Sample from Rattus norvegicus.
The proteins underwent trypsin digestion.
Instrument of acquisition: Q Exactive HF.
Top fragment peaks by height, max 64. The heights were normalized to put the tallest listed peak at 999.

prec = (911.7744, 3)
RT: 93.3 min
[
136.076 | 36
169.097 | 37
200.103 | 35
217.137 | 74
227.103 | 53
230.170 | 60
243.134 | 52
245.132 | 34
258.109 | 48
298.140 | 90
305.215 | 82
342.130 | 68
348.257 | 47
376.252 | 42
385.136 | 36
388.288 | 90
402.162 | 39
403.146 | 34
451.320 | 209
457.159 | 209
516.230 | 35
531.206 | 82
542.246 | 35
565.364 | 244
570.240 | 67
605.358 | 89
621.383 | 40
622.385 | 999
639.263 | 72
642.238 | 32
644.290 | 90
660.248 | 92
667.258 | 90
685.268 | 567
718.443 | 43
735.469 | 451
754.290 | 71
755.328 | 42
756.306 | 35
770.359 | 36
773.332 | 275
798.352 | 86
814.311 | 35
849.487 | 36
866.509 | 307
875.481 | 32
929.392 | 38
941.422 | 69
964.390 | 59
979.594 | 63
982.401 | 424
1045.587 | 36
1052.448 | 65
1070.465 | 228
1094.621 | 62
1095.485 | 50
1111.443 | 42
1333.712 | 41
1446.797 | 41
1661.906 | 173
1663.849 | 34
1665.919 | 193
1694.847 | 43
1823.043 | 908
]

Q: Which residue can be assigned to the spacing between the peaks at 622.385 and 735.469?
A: Gap of 113.084 observed, consistent with residue mass 113.084 for leucine or isoleucine (L/I).

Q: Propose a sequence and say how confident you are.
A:
- IESDAQEPAEPEDDLDIMLGNK(+304.21) [99%]

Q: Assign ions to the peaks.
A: y1+ = 451.320 | y2+ = 565.364 | y3+ = 622.385 | y4+ = 735.469 | y5+ = 866.509 | y6+ = 979.594 | y7+ = 1094.621 | y12+ = 1663.849 | b2+ = 243.134 | b5+ = 516.230 | b6+ = 644.290 | b7+ = 773.332 | b9+ = 941.422 | b10+ = 1070.465 | y3-NH3+ = 605.358 | y4-NH3+ = 718.443 | y5-NH3+ = 849.487 | b7-H2O+ = 755.328 | b7-NH3+ = 756.306 | b10-H2O+ = 1052.448 | int. PA = 169.097 | int. AQ = 200.103 | int. IM-CO = 217.137 | int. EP = 227.103 | int. IM = 245.132 | int. QE = 258.109 | int. EPA = 298.140 | int. PED = 342.130 | int. SDAQ = 402.162 | int. ESDA = 403.146 | int. PEDD = 457.159 | int. PEDDL = 570.240 | int. PAEPED = 639.263 | int. PEDDLD = 685.268 | intact tag = 305.215

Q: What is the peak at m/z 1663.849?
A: mz=1663.849; ion=y12+; description=the last 12 residues (PEDDLDIMLGNK), charge 1+